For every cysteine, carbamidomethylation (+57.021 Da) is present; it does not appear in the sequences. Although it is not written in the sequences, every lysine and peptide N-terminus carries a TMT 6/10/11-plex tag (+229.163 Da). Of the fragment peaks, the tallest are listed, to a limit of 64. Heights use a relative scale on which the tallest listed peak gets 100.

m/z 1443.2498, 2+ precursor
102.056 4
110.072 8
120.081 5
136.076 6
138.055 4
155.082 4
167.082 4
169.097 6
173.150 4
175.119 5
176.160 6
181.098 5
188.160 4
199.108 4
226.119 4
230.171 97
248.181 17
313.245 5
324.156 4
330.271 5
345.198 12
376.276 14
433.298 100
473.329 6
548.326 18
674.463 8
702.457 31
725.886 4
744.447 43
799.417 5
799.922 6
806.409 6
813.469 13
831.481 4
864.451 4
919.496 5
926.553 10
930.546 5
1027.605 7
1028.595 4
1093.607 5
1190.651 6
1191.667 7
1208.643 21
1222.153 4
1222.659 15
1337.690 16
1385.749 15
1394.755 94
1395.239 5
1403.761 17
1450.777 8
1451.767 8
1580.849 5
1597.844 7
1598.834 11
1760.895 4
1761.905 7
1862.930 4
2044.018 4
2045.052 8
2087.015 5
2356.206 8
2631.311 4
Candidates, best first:
- DKPMYDEIFYTLS[Phospho]PVDGK (0.95)
PTMs: phosphorylation on S13
Chemical formula: C121[13C]12H205N23[15N]3O40PS
Intensity explained: 59%
Order taken from the database: P3-M4, T11-S13, P14-V15
Annotation: 376.276 [y1], 433.298 [y2], 548.326 [y3], 744.447 [y5], 345.198 [b1], 702.457 [b2], 930.546 [b4], 1093.607 [b5], 1208.643 [b6], 1337.690 [b7], 1450.777 [b8], 1597.844 [b9], 799.417 [b9(2+)], 1760.895 [b10], 813.469 [y6-H3PO4], 926.553 [y7-H3PO4], 1027.605 [y8-H3PO4], 1222.153 [y17-H3PO4(2+)], 674.463 [a2], 102.056 [imm. E], 120.081 [imm. F], 136.076 [imm. Y], 230.171 [cleaved tag], 799.922 [b9(2+) isotope], 1598.834 [b9 isotope], 1761.905 [b10 isotope]

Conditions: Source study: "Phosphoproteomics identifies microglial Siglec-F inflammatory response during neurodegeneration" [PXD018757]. The sample derives from Mus musculus. Sample conditions: method: TMT labelled, phosphopeptide enrichment, LC-MS/MS. The enzyme used for digestion was trypsin. Ion dissociation was performed by HCD.